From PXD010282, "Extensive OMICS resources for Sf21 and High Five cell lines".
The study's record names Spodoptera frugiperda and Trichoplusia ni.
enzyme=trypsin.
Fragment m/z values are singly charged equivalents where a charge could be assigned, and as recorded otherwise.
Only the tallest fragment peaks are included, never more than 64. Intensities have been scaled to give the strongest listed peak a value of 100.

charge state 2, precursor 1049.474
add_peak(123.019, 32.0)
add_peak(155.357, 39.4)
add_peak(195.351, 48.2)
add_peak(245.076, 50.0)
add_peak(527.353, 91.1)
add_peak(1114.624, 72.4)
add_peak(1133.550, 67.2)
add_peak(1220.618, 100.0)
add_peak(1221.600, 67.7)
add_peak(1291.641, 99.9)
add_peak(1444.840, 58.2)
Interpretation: EDIGDNYASC[+57.0215]VW[+31.9898]EPAIVK [40%] / something unlisted [60%]
Assigned peaks: 527.35 -> y5, 1133.55 -> y9, 1220.62 -> y10, 1291.64 -> y11, 245.08 -> b2